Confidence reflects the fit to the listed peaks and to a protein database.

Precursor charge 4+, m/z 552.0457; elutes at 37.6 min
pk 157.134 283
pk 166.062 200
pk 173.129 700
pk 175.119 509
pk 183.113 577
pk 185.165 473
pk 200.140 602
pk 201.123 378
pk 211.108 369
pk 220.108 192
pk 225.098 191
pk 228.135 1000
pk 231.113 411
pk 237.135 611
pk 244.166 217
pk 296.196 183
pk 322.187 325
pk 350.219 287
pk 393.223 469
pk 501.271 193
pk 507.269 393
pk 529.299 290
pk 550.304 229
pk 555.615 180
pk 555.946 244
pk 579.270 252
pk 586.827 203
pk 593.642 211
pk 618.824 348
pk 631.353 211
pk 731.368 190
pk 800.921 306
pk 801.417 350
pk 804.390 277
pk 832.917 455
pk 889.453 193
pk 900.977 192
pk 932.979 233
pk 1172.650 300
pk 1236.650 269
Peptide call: LNLSLGFSHPVVHQM[Oxidation]PEGVK (90%)
Modified residues: oxidation on M15
Chemical formula: C99H157N27O28S
Bonds covered: 7 of 19
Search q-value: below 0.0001
Measured neutral mass: 2204.154 Da
Peaks accounted for:
228.14: b2
200.14: a2
832.92: y15++
211.11: b2-NH3
801.42: y15-CH4SO++ 13C
618.82: y11++
800.92: y15-CH4SO++
1172.65: y11-CH4SO
529.30: y5
804.39: y7
1236.65: y11
555.95: y15+++ 13C
932.98: y17++
586.83: y11-CH4SO++
889.45: y16++
900.98: y17-CH4SO++
296.20: internal PVV
555.62: y15+++

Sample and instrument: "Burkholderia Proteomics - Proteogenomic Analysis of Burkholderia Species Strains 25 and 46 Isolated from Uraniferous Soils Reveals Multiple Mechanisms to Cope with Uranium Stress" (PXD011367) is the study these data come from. The biological material was derived from Burkholderia sp. H5.7(2011). Recorded for this sample: strain: SRS-46; genome: SAMN08567954; material: cells; treatment: uranyl nitrate; dose: 1000 µM uranium; time: 1 day; medium: 4 M medium with 0.04% yeast extract. The digestion used trypsin. Instrument for these spectra: Q Exactive.